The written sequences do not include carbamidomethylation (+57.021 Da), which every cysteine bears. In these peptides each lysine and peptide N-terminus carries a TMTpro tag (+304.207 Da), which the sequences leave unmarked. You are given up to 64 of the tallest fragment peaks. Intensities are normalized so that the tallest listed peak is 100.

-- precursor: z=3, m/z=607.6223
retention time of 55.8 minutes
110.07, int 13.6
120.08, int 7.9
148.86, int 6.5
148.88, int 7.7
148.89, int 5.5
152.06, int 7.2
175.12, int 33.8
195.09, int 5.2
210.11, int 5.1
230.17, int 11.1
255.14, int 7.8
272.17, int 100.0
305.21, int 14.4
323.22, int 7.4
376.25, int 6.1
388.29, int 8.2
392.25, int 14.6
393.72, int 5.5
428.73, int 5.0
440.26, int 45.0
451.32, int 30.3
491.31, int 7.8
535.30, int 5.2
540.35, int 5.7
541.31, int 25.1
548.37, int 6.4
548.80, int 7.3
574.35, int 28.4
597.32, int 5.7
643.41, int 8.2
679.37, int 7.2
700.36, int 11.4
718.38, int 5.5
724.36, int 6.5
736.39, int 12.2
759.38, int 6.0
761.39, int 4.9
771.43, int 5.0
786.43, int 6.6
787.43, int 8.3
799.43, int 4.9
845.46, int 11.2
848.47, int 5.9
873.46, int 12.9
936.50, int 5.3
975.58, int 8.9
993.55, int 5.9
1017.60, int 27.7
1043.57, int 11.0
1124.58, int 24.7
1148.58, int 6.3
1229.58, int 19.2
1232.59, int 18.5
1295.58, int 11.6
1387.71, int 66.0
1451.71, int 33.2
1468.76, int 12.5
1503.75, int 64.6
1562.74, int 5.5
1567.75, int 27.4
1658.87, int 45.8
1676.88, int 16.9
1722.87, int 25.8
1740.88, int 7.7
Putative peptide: ATSCFPRPM(+15.99)T(+79.97)PR
Confidence: 90%
PTMs: oxidation on M9 and phosphorylation on T10; Molecular formula: C68[13C]7H123N20[15N]2O24PS2; Share of listed intensity explained: 23%; Cleavages seen: 5 of 11; Protein match: Nuclear mitotic apparatus protein 1 (Numa1, E9Q7G0); Protein positions: 1988-1999; Order not fixed by the main ion series: T2-C4, F5-R7, P8-T10
Peak identities: 272.17 y2; 175.12 y1; 1451.71 b10-H3PO4; 1124.58 b7; 305.21 intact tag; 120.08 imm. F; 255.14 y2-NH3; 724.36 b4; 376.25 b1

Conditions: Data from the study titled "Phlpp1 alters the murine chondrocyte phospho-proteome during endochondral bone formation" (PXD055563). Organism of origin: Mus musculus. Conditions of this sample: material: chondrocytes; extract: phosphopeptide enriched (Fe-NTA); fraction: 12. Protein cleavage by trypsin. Analysis was carried out on Orbitrap Fusion Lumos.